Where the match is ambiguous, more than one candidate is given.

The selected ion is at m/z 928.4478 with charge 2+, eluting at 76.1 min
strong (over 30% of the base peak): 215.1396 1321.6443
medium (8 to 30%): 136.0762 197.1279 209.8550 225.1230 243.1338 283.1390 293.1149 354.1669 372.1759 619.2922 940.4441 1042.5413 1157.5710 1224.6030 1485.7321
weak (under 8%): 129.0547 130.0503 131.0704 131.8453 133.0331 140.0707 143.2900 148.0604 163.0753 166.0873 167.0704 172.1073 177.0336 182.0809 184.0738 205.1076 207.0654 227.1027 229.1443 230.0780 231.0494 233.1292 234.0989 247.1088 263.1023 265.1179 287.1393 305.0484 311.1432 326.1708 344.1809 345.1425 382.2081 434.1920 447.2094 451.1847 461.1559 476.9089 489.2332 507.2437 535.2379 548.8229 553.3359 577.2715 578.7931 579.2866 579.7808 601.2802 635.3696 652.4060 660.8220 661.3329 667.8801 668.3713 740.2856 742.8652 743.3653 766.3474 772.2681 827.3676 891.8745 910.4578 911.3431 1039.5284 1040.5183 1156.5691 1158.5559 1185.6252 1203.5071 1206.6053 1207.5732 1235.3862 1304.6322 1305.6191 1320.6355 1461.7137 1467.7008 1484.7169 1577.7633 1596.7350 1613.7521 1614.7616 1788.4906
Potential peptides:
- EIEYPGQVLRFEDNF (confidence 0.99)
Elemental formula: C85H122N20O27; Calculated mass: 1854.8788 Da; Share of listed intensity explained: 61%; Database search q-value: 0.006; Measured neutral mass: 1854.881 Da; Cleavage: one end was not made by the enzyme
Marked peaks:
- 1321.6443: y11+
- 215.1396: a2+
- 372.1759: b3+
- 225.1230: b2-H2O+
- 243.1338: b2+
- 136.0762: Imm-Y
- 354.1669: b3-H2O+
- 1224.6030: y10+
- 283.1390: internal PGQ
- 1485.7321: y12+ isotope
- 940.4441: y7+
- 293.1149: internal EY
- 1039.5284: y8+
- 1304.6322: y11-NH3+
- 1484.7169: y12+
- 1614.7616: y13+ isotope
- 661.3329: y11++
- 827.3676: y6+
- 1613.7521: y13+
- 265.1179: internal EY-CO
- 743.3653: y12++ isotope
- 382.2081: internal PGQV
- 1185.6252: b10+
- 263.1023: y2-NH3+
- 1461.7137: b12+
- 742.8652: y12++
- 1206.6053: y10-H2O+
- 230.0780: internal DN
- 1207.5732: y10-NH3+
- 1596.7350: y13-NH3+
- 344.1809: a3+
- 535.2379: b4+
- 166.0873: y1+
- 507.2437: a4+
- 1467.7008: y12-NH3+

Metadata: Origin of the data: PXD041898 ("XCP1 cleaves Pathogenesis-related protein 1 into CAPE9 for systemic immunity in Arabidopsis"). Species of origin: Arabidopsis thaliana. Sample conditions: material: Leaf; genotype: wild type; treatment: salicylic acid. Enzyme: trypsin. Data acquired on Q Exactive HF.